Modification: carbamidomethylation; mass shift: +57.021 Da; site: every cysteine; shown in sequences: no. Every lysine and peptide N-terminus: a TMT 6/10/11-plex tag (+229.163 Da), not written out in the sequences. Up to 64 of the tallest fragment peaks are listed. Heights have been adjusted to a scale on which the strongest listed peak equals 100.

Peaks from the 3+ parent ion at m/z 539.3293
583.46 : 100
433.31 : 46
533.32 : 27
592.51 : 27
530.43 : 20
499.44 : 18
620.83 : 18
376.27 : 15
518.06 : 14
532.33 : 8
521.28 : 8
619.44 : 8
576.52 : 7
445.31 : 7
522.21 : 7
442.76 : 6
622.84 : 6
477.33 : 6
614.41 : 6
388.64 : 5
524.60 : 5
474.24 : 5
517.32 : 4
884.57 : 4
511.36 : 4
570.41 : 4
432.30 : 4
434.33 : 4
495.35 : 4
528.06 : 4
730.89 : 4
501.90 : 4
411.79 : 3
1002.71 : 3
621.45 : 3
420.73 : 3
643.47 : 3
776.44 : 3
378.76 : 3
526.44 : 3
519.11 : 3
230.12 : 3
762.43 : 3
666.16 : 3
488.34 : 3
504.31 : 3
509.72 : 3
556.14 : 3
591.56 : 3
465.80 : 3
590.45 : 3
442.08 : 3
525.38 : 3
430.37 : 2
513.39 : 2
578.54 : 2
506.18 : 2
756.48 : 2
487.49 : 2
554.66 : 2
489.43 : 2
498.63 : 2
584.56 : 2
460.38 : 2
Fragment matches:
- b(9)-H2O++, 583.46
- y(2), 433.31
- p-H2O+++, 533.32
- b(9)++, 592.51
- b(3), 530.43
- b(7)++, 499.44
- b(10)++, 620.83
- y(1), 376.27
- y(3), 532.33
- y(4), 619.44
- b(6), 884.57
- y(2) iso1, 434.33
- b(4), 643.47
- b(5)++, 378.76
- b(5), 756.48
- y(7)++, 487.49
Top hit: NGEILQISVGK, 0.99
Precursor error: -3.1 ppm | Share of listed intensity explained: 62% | Cleavages seen: 8 of 10 | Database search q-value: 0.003 | Protein match: Thioredoxin-related transmembrane protein 4 (TMX4, Q9H1E5) | Position in protein: 80-90 | Protein's organism: Homo sapiens | Precursor neutral mass: 1614.966 Da

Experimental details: The origin of the sample is Homo sapiens. The enzyme used for digestion was trypsin. The instrument was Orbitrap Fusion Lumos, and the fragmentation method was CID. Low-resolution MS/MS; allow 0.5 m/z on fragment masses.